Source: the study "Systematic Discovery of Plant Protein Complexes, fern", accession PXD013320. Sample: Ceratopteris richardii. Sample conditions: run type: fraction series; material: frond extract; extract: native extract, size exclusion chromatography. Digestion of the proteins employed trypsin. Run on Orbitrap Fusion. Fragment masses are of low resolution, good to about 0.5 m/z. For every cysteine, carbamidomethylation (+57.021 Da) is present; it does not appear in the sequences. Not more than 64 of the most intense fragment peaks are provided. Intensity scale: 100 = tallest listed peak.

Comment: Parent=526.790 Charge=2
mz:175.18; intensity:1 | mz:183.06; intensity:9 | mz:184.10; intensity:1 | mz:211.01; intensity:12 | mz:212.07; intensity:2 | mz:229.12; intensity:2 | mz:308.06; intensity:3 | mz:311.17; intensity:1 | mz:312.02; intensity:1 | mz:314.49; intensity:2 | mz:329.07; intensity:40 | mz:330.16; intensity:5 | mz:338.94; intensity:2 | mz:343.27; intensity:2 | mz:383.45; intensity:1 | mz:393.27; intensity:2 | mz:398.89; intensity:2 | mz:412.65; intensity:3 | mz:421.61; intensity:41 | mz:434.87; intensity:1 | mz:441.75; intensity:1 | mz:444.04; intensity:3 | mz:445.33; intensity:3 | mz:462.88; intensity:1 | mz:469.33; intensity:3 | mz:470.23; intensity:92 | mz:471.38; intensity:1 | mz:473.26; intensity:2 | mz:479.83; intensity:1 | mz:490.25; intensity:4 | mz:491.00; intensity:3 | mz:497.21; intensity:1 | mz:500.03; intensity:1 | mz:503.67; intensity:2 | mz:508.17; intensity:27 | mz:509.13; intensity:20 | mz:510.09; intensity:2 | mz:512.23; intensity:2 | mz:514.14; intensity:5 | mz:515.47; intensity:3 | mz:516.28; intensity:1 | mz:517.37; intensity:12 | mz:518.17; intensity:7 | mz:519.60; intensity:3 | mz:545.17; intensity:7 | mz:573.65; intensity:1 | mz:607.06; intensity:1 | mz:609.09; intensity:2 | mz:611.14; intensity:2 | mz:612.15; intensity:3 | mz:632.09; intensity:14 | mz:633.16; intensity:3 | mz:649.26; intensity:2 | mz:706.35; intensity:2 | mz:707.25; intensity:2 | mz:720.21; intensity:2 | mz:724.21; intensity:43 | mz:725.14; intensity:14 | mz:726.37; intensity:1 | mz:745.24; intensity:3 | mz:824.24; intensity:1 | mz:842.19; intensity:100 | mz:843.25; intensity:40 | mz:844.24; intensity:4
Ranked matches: {"LPPLSTDPGR": "99%"}
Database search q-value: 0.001 | Taxon: Ceratopteris richardii | Measured neutral mass: 1051.565 Da | Order not shown by the fragments: P8-R10
Ion assignments: 183.06 a2; 211.01 b2; 308.06 b3; 329.07 y3; 393.27 a4; 421.61 y8++; 444.04 y4; 470.23 y9++; 490.25 b5-H2O; 508.17 b5; 517.37 precursor-H2O++; 545.17 y5; 609.09 b6; 632.09 y6; 633.16 y6 isotope; 724.21 b7; 725.14 b7 isotope; 745.24 y7; 842.19 y8; 843.25 y8 isotope